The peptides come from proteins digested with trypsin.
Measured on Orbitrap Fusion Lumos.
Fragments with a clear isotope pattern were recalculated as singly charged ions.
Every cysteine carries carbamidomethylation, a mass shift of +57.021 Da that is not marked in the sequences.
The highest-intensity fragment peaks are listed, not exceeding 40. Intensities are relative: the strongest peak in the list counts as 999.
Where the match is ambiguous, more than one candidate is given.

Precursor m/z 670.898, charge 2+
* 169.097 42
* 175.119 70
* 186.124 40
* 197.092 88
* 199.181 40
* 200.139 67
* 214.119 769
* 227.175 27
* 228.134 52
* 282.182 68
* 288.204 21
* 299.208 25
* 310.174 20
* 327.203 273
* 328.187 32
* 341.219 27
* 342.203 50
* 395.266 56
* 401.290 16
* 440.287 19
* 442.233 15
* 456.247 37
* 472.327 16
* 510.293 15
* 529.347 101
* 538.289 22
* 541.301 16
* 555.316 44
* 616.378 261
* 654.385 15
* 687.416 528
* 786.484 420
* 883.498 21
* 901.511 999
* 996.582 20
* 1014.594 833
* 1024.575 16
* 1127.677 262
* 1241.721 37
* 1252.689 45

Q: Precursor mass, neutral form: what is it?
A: 1339.781 Da, found by subtracting 1.00728 from the m/z and multiplying the difference by 2.

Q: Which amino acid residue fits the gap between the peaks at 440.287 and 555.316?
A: A difference of 115.029 is observed; it matches aspartate (D), residue mass 115.027.

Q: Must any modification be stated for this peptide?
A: The answer is no.

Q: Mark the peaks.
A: 175.119 y1, 288.204 y2, 401.290 y3, 472.327 y4, 529.347 y5, 616.378 y6, 687.416 y7, 786.484 y8, 901.511 y9, 1014.594 y10, 1127.677 y11, 1241.721 y12, 214.119 b2, 327.203 b3, 440.287 b4, 555.316 b5, 654.385 b6, 883.498 y9-H2O, 996.582 y10-H2O, 197.092 b2-NH3, 310.174 b3-NH3, 538.289 b5-NH3, 186.124 a2, 299.208 a3, 199.181 internal-IL-CO, 200.139 internal-NI-CO, 227.175 internal-IL, 228.134 internal-NI, 328.187 internal-LDV, 341.219 internal-NIL, 342.203 internal-ILD, 456.247 internal-NILD

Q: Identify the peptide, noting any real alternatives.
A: VNILDVASGALLR
P(correct): 0.99
Lower-ranked matches: none

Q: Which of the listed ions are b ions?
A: b2, b3, b4, b5 and b6.

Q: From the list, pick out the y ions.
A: y1, y2, y3, y4, y5, y6, y7, y8, y9, y10, y11 and y12.